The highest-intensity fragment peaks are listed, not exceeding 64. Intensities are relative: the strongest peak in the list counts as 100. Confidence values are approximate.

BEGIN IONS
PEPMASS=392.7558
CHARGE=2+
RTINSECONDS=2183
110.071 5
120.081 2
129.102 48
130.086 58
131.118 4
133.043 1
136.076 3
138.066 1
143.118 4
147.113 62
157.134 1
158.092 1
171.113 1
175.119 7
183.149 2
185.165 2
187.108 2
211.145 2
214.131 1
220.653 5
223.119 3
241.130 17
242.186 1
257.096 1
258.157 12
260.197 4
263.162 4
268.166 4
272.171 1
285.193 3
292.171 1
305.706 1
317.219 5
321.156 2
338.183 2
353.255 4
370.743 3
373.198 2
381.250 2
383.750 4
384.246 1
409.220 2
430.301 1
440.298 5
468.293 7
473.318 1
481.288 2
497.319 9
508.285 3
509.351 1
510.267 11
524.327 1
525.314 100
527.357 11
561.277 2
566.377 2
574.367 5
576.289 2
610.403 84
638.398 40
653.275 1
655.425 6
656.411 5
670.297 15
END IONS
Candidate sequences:
- TRPLGIK [98%]
Molecular formula: C35H65N11O9
Intensity explained: 81%
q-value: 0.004
From protein: Sulfide/dihydroorotate dehydrogenase-like FAD/NAD-binding protein (GQ588_06905, A0A857DI46)
Position in protein: 200-206
Organism: Dehalobacter restrictus
Observed mass: 783.497 Da
Order not shown by the fragments: T1-R2
Peak annotations: 147.11 = y1 +K, 260.20 = y2 +I, 317.22 = y3 +G, 430.30 = y4 +L, 527.36 = y5 +P, 258.16 = b2 +TR, 468.29 = b4 +PL, 525.31 = b5 +G, 263.16 = b5++, 638.40 = b6 +I, 129.10 = y1-H2O, 130.09 = y1-NH3, 242.19 = y2-H2O, 241.13 = b2-NH3, 338.18 = b3-NH3, 508.29 = b5-NH3, 440.30 = a4, 497.32 = a5, 610.40 = a6, 383.75 = parent-H2O++, 384.25 = parent-NH3++, 143.12 = internal-LG-CO, 171.11 = internal-LG, 183.15 = internal-PL-CO, 211.15 = internal-PL, 268.17 = internal-PLG, 381.25 = internal-PLGI

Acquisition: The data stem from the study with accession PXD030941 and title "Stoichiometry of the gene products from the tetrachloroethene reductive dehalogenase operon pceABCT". Sample organism: Dehalobacter restrictus. The protein sample was treated with trypsin for digestion. Instrument: Orbitrap Exploris 480, HCD.